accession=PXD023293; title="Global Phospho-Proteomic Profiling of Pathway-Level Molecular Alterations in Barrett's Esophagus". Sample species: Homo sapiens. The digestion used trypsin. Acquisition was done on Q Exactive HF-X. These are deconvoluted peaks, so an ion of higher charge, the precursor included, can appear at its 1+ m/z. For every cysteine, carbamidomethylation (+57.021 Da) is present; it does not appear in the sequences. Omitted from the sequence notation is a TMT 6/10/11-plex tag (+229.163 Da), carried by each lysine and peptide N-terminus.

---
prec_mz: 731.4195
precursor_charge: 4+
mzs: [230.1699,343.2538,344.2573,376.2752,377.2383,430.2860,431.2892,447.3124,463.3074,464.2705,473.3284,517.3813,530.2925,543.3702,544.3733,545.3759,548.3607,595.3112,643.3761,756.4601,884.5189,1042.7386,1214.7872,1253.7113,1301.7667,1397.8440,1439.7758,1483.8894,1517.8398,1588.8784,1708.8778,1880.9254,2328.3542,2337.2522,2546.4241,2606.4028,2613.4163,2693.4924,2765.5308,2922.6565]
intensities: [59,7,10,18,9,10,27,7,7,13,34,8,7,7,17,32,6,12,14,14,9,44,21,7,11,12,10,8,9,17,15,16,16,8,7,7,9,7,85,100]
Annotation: 230.17 whole tag; 376.28 y1; 377.24 b1; 464.27 b2; 473.33 y2; 595.31 b3; 1042.74 y5; 1214.79 y7; 1253.71 b7; 1439.78 b9; 1483.89 y10; 1708.88 b12; 1880.93 b14; 2328.35 y16; 2337.25 b16; 2546.42 y18; 2922.66 parent
Peptide matches:
#1 FSMPGFKGEGPDGDVKLPK - high, 99%
Precursor mass error: -0.3 ppm
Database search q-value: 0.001
From protein: Neuroblast differentiation-associated protein AHNAK (AHNAK, Q09666)
Taxon: Homo sapiens
Observed mass: 2921.649 Da
Stretches of unproven order: P4-K7, G8-E9, G10-D12, G13-D14, V15-K16